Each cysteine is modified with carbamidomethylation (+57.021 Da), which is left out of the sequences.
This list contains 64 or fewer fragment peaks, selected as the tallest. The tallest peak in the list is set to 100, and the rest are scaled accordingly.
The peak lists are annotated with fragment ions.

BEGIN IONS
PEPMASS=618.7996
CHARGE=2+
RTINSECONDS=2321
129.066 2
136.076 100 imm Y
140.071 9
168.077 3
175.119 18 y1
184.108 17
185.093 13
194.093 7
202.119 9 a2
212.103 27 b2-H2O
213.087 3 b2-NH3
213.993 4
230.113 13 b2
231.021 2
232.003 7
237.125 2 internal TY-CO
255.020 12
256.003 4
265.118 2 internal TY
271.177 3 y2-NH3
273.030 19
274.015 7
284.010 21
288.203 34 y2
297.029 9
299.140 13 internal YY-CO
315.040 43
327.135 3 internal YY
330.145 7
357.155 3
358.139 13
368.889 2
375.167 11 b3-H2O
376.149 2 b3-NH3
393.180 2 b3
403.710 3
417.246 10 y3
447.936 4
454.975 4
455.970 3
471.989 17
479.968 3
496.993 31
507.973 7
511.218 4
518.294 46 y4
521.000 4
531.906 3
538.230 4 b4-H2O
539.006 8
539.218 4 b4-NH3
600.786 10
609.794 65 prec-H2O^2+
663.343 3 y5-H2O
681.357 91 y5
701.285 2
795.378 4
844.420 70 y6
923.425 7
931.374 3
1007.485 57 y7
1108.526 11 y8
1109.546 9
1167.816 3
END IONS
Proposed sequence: QTYYYTEIR
How sure: 99%
PTMs: none
Formula: C57H81N13O18
Theoretical neutral mass: 1235.5823 Da
Precursor mass error: +1.9 ppm
Bonds covered: 8 of 8
Taxon: Homo sapiens
Order not fixed by the main ion series: none

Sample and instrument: Taxon: Homo sapiens. The data were collected using HCD fragmentation.